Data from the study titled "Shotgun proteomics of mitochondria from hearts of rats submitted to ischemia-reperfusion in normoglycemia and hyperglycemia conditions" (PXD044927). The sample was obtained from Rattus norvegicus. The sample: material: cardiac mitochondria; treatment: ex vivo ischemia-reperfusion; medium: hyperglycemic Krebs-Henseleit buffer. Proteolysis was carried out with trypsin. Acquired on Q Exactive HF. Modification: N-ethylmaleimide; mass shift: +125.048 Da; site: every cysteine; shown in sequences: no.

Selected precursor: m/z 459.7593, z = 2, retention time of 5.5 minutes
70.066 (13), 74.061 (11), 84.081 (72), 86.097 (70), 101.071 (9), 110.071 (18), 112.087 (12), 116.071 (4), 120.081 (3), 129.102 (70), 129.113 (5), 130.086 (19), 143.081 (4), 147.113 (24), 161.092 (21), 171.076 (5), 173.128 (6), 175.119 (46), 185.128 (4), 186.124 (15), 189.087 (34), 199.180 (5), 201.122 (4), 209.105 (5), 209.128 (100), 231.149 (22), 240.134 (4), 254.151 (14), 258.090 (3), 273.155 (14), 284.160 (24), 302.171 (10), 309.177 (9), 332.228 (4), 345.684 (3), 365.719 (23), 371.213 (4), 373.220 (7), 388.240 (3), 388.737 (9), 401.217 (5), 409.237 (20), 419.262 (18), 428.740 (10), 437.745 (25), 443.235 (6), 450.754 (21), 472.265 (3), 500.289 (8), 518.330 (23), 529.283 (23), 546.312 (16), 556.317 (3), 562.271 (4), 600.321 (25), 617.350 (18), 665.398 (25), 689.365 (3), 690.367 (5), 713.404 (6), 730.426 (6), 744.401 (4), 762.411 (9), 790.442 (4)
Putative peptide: TSLAGTGRR
Certainty: 99%
Modifications: none | Calculated mass: 917.5043 Da | Share of listed intensity explained: 41% | Cleavages seen: 6 of 8 | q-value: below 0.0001 | Source protein: Myosin-binding protein C, cardiac-type (Mybpc3, P56741) | Position in protein: 278-286 | Observed mass: 917.504 Da
Assigned peaks:
* 74.061 = a_1
* 86.097 = immonium L/I
* 112.087 = immonium R-NH3
* 129.113 = immonium R
* 161.092 = a_2
* 171.076 = b_2-H2O
* 175.119 = y_1
* 189.087 = b_2
* 284.160 = b_3-H2O
* 302.171 = b_3
* 309.177 = y_6++
* 365.719 = y_7++
* 371.213 = y_3-NH3
* 388.240 = y_3
* 409.237 = y_8++
* 450.754 = parent-H2O++
* 472.265 = y_4-NH3
* 529.283 = y_5-NH3
* 546.312 = y_5
* 600.321 = y_6-NH3
* 617.350 = y_6
* 713.404 = y_7-NH3
* 730.426 = y_7
* 744.401 = b_8